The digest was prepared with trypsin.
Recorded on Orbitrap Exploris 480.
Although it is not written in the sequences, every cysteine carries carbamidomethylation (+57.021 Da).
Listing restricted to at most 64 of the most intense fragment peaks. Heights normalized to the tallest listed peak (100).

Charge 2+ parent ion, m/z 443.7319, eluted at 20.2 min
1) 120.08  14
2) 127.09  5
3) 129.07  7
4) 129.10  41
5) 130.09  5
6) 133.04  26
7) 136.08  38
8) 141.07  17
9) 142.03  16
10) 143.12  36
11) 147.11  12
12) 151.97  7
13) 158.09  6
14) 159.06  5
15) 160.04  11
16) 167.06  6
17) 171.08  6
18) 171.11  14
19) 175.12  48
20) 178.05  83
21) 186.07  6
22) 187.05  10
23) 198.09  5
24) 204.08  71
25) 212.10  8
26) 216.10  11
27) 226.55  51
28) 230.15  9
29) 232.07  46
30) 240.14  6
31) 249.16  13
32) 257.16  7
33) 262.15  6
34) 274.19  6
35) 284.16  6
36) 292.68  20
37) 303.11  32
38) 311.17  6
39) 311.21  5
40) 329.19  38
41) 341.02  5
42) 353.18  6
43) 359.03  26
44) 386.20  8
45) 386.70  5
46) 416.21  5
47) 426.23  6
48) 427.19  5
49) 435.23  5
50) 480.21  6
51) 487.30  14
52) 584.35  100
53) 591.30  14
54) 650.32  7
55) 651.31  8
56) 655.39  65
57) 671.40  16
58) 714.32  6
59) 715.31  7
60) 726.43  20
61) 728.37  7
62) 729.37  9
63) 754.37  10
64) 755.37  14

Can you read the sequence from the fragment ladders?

The precursor ion at m/z 443.7319 carries charge 2+, so its neutral mass is 885.449 Da.

y series, reading in from the C-terminus, initial value water plus a proton (19.018):
y1 175.12: +156.10 = R
y2 274.19: +99.07 = V
y4 487.30: +213.11 = a mass that would fit G + R, or N + V
y5 584.35: +97.05 = P
y6 655.39: +71.04 = A
y7 726.43: +71.04 = A
Whole peptide (MH+) minus the last y ion: 160.03 = C(+57.02)

Beginning at a proton (1.007), read the b ions from the N-terminus:
b2 232.07: +231.06 = a mass that would fit A + C(+57.02)
b3 303.11: +71.04 = A

Result: CAAP(213.11 Da)VR, incomplete where a mass is shown.

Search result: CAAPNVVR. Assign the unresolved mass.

- NV: calculated 213.111, observed 213.11
Total: 885.449 Da calculated, 885.449 Da from the precursor.

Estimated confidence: 99%
Identified fragments:
584.35	y5
204.08	a2
655.39	y6
175.12	y1
232.07	b2
303.11	b3
133.04	a1
726.43	y7
292.68	y5^2+
487.30	y4
212.10	internal PN
257.16	y2-NH3
274.19	y2
158.09	y1-NH3
311.17	internal PNV
240.14	internal AAP